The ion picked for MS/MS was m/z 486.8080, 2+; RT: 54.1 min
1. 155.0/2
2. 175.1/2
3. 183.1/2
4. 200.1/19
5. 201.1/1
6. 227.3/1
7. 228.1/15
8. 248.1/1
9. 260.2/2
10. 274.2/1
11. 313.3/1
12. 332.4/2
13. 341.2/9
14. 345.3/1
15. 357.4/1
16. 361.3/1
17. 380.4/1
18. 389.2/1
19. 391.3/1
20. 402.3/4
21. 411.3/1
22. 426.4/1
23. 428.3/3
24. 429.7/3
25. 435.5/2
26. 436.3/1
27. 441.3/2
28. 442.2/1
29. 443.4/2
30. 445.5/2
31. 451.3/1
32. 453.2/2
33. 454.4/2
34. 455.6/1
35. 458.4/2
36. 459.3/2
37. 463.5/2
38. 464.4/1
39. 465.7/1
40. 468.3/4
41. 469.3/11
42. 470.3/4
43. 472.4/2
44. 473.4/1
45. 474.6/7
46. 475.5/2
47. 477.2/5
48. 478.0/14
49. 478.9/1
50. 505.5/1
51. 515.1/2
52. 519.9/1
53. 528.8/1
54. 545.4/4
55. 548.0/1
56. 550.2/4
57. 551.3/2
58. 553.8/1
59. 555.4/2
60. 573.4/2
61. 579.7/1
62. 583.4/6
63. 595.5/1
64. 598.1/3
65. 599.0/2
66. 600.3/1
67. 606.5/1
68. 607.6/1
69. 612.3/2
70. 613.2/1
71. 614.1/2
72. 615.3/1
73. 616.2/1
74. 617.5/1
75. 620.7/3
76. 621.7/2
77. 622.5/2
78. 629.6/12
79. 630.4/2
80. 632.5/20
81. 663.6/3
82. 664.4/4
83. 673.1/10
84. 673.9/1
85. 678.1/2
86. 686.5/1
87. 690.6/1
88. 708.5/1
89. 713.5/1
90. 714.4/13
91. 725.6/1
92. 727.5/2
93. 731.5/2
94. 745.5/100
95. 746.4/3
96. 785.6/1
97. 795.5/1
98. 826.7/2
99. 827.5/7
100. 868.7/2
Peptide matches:
  NILSAIITK (firm)
Formula: C44H81N11O13
Bonds covered: 3 of 8
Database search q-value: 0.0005
Order not fixed by the main ion series: N1-I2, A5-K9
Assigned peaks:
- 545.4: y5
- 632.5: y6
- 745.5: y7
- 228.1: b2
- 341.2: b3
- 428.3: b4
- 200.1: a2
- 478.0: precursor-H2O++
- 746.4: y7 isotope

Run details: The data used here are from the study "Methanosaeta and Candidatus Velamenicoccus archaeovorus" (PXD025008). Conditions of this sample: run type: fraction series; organism: Methanosaeta and Candidatus Velamenicoccus archaeovorus (enrichment culture); material: cells; medium: methanogenic medium with limonene as carbon source; fraction: gel slice 10. The digestion used trypsin. Fragmentation: CID; instrument: LTQ Orbitrap Velos. Fragment masses are of low resolution, good to about 0.5 m/z.